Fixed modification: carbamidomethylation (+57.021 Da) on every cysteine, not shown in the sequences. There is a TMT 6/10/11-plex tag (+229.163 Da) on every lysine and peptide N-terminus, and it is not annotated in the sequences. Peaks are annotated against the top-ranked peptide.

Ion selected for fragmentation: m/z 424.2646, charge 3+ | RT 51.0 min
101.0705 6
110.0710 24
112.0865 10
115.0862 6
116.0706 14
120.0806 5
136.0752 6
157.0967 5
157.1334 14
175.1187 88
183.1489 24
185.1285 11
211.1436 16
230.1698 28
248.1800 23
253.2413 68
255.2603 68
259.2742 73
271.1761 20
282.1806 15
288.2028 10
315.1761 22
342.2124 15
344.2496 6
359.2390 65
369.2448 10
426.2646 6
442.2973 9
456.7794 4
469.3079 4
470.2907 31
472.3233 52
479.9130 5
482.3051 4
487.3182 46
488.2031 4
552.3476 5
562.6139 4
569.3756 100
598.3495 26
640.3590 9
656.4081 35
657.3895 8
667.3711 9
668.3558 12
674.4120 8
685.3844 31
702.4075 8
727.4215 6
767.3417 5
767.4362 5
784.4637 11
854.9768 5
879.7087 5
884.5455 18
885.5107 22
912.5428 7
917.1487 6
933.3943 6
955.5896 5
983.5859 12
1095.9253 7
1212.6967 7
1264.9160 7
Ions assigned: y1 +R at 175.1187; y2 +L at 288.2028; y3 +A at 359.2390; y4 +I at 472.3233; y5 +P at 569.3756; y6 +S at 656.4081; y7 +Q at 784.4637; y8 +T at 885.5107; b2 +RT at 487.3182; b4 +QS at 702.4075; b6 +PI at 912.5428; b6^2 at 456.7794; b7 +A at 983.5859; y2-17 at 271.1761; y3-17 at 342.2124; y5-17 at 552.3476; y7-17 at 767.4362; b2-18 at 469.3079; b2-17 at 470.2907; b3-17 at 598.3495; b4-17 at 685.3844; a4 at 674.4120; a6 at 884.5455; a7 at 955.5896; int(IA-28) at 157.1334; int(PI-28) at 183.1489; int(IA) at 185.1285; int(PI) at 211.1436; int(PIA) at 282.1806; immonium Q at 101.0705; immonium R-17 at 112.0865; whole tag at 230.1698
Likeliest peptide: RTQSPIALR (99%)
Modified residues: only the fixed ones | Molecular formula: C52[13C]4H100N17[15N]O15 | Monoisotopic mass: 1269.7720 Da | Intensity explained: 62% | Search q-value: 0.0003 | Stretches of unproven order: none

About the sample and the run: Biological source: Mytilus galloprovincialis. Conditions of this sample: run type: fraction series; material: gills; mixed conditions: control, solvent control (acetone) and TDCPP 10 µg/L at 7 and 28 days; extract: high pH reversed-phase peptide fraction; fraction: fraction 8. Protease for the digest: trypsin. The measurements were made on LTQ Orbitrap Elite.